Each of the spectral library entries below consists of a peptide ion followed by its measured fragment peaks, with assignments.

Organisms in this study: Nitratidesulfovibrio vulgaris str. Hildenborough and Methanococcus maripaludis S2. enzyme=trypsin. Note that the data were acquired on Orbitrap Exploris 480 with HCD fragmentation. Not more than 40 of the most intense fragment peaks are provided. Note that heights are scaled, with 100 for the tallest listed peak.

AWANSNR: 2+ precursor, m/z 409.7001
129.102=37;
130.065=5;
130.087=5;
132.081=14;
147.113=10;
159.092=7 = immonium W;
173.129=7;
175.119=11 = y(1);
183.114=5;
187.087=25;
201.124=17;
226.155=5;
229.119=12;
230.129=27 = a(2);
242.186=6;
258.123=18 = b(2);
275.207=5;
300.159=6;
316.150=6;
352.709=5;
364.227=16;
365.667=6 = y(6)-NH3^2;
369.225=3;
376.194=5 = y(3);
377.739=79;
385.890=4;
404.252=6;
427.277=4;
490.238=21 = y(4);
518.340=6;
544.250=7 = y(5)-NH3;
558.298=5;
561.275=100 = y(5);
588.373=10;
589.375=25;
617.408=10;
686.404=5;
703.421=14;
704.422=78;
747.351=4 = y(6)
Confidence: 0.99